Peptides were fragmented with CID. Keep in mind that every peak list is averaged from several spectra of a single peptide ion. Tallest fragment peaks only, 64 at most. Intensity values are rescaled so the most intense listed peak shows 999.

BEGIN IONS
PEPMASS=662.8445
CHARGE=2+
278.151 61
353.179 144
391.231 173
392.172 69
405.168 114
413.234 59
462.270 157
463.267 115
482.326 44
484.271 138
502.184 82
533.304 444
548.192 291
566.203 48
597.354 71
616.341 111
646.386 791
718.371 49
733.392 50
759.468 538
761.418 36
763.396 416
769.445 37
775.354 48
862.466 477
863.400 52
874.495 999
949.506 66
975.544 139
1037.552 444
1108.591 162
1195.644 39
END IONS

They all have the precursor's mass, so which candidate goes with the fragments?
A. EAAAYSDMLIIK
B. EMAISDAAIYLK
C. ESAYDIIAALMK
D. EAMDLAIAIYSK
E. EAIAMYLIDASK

Pick C, ESAYDIIAALMK.

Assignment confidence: high
What each peak is: y2 278.151; y3 391.231; YDI internal 392.172; DIIA internal 413.234; y4 462.270; y5 533.304; b5-H2O 548.192; b5 566.203; y6 646.386; y7 759.468; b8 863.400; y8 874.495; y9 1037.552; y10 1108.591